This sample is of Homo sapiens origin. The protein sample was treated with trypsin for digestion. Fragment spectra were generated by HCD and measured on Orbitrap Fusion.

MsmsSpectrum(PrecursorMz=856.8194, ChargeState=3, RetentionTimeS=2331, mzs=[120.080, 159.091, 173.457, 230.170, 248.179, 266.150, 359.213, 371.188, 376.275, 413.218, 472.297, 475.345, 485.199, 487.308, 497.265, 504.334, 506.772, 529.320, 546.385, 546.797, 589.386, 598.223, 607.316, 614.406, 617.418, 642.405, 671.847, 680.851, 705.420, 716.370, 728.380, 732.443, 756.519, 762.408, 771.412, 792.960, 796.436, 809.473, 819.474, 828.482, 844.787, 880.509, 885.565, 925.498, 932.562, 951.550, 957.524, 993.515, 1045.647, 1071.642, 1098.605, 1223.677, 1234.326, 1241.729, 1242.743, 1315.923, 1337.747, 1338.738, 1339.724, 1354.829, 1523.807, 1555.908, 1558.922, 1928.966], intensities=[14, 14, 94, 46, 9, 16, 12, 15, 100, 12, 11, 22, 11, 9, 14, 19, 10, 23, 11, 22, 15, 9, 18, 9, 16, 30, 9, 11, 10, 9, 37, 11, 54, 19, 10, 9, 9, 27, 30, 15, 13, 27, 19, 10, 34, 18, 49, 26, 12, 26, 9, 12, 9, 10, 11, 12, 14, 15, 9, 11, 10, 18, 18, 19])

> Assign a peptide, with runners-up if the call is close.
(tmt)-QAPSDPVSVLNWLLSDLQK(tmt), 0.99

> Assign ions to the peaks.
159.091: imm W, 230.170: cleaved tag, 376.275: y1, 487.308: y2-NH3, 504.334: y2, 617.418: y3, 728.380: b5, 732.443: y4, 819.474: y5, 932.562: y6, 993.515: b8-H2O, 1045.647: y7, 1223.677: b10, 1523.807: b12
Probably co-isolated: (tmt)-ELGIWEPLAVK(tmt) (2+), giving 472.297: b2, 475.345: y2, 529.320: b3, 546.385: y3, 642.405: b4, 756.519: y5, 828.482: b5, 885.565: y6, 957.524: b6, 1071.642: y7, 1354.829: y10